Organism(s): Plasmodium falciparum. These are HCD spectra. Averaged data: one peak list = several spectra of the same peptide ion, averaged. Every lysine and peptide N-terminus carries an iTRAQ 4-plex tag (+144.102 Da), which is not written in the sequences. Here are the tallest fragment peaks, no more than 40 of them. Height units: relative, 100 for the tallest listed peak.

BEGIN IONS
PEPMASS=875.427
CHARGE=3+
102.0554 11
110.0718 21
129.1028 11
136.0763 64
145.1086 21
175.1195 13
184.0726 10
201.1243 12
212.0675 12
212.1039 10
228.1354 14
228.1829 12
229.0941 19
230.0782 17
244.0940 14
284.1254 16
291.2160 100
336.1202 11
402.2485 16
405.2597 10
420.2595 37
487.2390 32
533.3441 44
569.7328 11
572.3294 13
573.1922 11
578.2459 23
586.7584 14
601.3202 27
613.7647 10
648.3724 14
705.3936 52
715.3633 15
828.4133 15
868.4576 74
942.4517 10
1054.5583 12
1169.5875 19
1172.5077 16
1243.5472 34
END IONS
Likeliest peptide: NNNINNNDDALVDSVYGDIEK
Reliability: 99%
Mods: only the fixed ones
Formula: C104[13C]6H174N30[15N]2O42
Theoretical neutral mass: 2623.2605 Da
Explained intensity: 71%
Bonds covered: 13 of 20
Fragment annotation: 291.2160 = y1; 420.2595 = y2; 533.3441 = y3; 648.3724 = y4; 705.3936 = y5; 868.4576 = y6; 1054.5583 = y8; 1169.5875 = y9; 487.2390 = b3; 828.4133 = b6; 942.4517 = b7; 1172.5077 = b9; 1243.5472 = b10; 402.2485 = y2-H2O; 228.1354 = internal-NI; 229.0941 = internal-NN; 230.0782 = internal-ND; 336.1202 = internal-YGD; 102.0554 = E immonium; 136.0763 = Y immonium; 145.1086 = whole tag